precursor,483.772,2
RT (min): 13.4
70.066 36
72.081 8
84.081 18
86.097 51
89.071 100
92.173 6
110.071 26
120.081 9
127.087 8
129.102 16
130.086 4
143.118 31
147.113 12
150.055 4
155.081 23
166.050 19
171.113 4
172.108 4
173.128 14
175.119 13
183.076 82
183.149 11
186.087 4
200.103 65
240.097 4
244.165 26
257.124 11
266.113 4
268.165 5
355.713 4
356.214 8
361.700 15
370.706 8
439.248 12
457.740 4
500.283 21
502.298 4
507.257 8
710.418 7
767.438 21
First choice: AQGPIANAPK
Reliability: 0.99
Alternative assignments: none found
Modified residues: none; Calculated monoisotopic mass: 965.5294 Da; Share of listed intensity explained: 58%; Bonds covered: 5 of 9; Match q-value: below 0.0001; Measured neutral mass: 965.529 Da; Residues whose order the peaks leave open: A1-Q2, P4-I5, A6-A8
Annotated peaks: y1 +K at 147.113, y2 +P at 244.165, y5 +ANA at 500.283, y7 +PI at 710.418, y7++ at 355.713, y8 +G at 767.438, b2 +AQ at 200.103, b3 +G at 257.124, y1-H2O at 129.102, y1-NH3 at 130.086, b2-NH3 at 183.076, b3-NH3 at 240.097, a2 at 172.108, internal GP-CO at 127.087, internal GP at 155.081, internal QG at 186.087, internal GPI at 268.165, imm P at 70.066, imm K-NH3 at 84.081, imm L/I at 86.097

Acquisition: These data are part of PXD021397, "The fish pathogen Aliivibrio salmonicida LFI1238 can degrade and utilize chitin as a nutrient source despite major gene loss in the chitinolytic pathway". In terms of species, the sample is from Aliivibrio salmonicida LFI1238. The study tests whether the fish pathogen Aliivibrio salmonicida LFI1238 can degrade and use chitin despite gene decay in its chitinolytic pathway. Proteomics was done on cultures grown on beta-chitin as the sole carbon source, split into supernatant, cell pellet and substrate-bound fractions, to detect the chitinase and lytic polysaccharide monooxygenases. Sample details: strain: LFI1238; medium: minimal medium with 1% beta-chitin as sole carbon source; time: mid-exponential phase. Enzyme: trypsin. MS2 spectra: HCD, acquired on Q Exactive.